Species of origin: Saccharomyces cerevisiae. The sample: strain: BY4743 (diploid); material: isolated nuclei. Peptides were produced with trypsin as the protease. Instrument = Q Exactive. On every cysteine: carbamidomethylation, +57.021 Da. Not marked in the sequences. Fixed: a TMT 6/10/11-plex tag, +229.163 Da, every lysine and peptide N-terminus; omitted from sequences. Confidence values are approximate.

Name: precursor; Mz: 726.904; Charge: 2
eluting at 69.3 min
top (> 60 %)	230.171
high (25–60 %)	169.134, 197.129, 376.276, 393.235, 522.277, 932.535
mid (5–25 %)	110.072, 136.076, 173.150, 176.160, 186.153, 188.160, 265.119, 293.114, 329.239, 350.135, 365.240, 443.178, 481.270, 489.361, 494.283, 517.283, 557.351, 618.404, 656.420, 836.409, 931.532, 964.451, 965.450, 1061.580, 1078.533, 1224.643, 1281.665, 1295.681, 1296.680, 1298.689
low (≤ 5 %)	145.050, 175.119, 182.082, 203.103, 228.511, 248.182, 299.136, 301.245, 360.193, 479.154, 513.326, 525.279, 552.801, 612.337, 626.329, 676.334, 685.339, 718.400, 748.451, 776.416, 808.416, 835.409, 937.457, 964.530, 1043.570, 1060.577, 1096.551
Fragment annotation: 376.28: y_1 +K | 489.36: y_2 +I | 618.40: y_3 +E | 931.53: y_6 +PSE | 1060.58: y_7 +E | 393.24: b_1 +Y | 522.28: b_2 +E | 835.41: b_5 +PSE | 964.45: b_6 +E | 365.24: a_1 | 494.28: a_2 | 443.18: internal-EPSE | 136.08: imm. Y | 230.17: whole tag
Peptide matches: {"YEPSEEIK": 0.99}
Modified residues: only the fixed ones; Formula: C60[13C]8H107N11[15N]2O21; Calculated mass: 1451.7914 Da; Explained intensity: 44%; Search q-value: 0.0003; From protein: ATP-dependent RNA helicase MSS116, mitochondrial (MSS116, P15424); Protein's organism: Saccharomyces cerevisiae; Measured neutral mass: 1451.793 Da